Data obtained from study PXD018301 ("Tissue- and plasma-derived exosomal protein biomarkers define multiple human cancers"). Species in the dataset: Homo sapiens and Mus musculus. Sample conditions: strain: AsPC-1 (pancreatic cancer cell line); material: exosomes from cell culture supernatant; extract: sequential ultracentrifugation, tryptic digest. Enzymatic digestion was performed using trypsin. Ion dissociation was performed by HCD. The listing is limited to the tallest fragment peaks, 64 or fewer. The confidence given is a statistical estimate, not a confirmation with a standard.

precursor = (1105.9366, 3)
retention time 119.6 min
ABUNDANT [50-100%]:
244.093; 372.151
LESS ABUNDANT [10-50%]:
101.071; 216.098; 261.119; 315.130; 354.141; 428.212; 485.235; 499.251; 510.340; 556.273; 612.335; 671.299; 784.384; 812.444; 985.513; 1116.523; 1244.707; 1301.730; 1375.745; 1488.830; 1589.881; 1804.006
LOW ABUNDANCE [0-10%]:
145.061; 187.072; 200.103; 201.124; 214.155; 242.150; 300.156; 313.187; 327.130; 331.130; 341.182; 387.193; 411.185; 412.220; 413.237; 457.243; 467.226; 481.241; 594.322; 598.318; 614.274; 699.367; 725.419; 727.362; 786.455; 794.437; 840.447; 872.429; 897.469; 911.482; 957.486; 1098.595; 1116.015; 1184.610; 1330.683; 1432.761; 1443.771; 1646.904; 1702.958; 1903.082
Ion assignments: y4 (510.340), y6 +FE (786.455), y10 (1244.707), y11 +M (1375.745), y12 +I (1488.830), y13 +T (1589.881), y14 +I (1702.958), y15 +T (1804.006), y16 +V (1903.082), b2 +(cam)-DA (244.093), b3 +Q (372.151), b4 +I (485.235), b5 +A (556.273), b6 +D (671.299), b7 +I (784.384), b8 +L (897.469), b3-18 (354.141), b4-18 (467.226), a1 (145.061), a2 (216.098), a4 (457.243), AD internal (187.072), AQ internal (200.103), LS internal (201.124), QI-28 internal (214.155), QI internal (242.150), IAD internal (300.156), AQI internal (313.187), IADI internal (413.237), QIAD internal (428.212), Q immonium (101.071)
Match: (cam)-DAQIADILSTAGTVVTITIMPTFIFEHIIK (more likely than not, 70%)
Neutral mass: 3314.788 Da